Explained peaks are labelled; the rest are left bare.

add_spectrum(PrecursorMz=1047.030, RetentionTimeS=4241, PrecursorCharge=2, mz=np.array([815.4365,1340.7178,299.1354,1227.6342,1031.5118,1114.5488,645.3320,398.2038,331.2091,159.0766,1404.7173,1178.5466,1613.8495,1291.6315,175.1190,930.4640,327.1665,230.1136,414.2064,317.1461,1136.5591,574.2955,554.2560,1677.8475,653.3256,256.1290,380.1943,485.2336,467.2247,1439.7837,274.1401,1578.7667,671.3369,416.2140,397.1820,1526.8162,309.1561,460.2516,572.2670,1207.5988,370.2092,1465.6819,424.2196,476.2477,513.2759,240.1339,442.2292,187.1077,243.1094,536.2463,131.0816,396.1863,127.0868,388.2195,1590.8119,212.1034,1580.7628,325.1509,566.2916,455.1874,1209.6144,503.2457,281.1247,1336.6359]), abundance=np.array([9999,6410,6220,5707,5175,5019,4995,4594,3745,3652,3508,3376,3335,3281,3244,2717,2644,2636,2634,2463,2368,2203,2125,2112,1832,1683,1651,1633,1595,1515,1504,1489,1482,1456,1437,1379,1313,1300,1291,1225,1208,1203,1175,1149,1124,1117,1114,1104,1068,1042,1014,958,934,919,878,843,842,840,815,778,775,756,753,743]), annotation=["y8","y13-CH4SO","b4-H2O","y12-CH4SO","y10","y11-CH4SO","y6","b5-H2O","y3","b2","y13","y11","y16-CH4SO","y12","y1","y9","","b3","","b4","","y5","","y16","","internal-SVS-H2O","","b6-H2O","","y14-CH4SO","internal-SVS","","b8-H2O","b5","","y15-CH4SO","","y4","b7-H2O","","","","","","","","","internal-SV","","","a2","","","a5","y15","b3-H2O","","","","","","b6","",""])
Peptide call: SAASVSSVLLM(+15.99)TDGIANEGVR (prob. 0.99)
Elemental formula: C86H149N25O33S; Calculated monoisotopic mass: 2092.0470 Da; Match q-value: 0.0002; Taxon: Salpingoeca rosetta; Precursor neutral mass: 2092.045 Da

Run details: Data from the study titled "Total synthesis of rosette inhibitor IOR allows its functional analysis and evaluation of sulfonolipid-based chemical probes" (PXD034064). Protease used: trypsin.